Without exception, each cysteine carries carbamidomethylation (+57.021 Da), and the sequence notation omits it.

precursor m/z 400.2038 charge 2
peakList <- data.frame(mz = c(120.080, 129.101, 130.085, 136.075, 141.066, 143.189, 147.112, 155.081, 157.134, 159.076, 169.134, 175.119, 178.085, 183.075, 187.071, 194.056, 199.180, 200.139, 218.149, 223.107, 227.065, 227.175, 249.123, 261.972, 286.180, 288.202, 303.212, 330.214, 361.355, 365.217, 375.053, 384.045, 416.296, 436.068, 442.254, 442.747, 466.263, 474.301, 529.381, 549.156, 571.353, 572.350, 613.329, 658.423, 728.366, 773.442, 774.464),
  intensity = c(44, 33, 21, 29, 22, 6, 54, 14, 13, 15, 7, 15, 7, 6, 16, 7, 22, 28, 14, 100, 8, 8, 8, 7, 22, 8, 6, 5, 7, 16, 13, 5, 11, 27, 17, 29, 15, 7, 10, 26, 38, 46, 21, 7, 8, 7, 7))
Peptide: ADFTFAK, high, 99%
Chemical formula: C38H54N8O11
Calculated mass: 798.3912 Da
Mass error: +2.3 ppm
Bonds covered: 6 of 6
From protein: Proteasome subunit pbs-5 (pbs-5, Q9XUV0)
Protein's organism: Caenorhabditis elegans
Order not shown by the fragments: none
Peak assignments:
m/z 147.112: y1
m/z 218.149: y2
m/z 365.217: y3
m/z 466.263: y4
m/z 613.329: y5
m/z 728.366: y6
m/z 187.071: b2
m/z 129.101: y1-H2O
m/z 130.085: y1-NH3
m/z 200.139: y2-H2O
m/z 159.076: a2
m/z 120.080: imm F

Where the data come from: organism=Caenorhabditis elegans. For digestion, trypsin was used. Measured on Orbitrap Exploris 480 (HCD).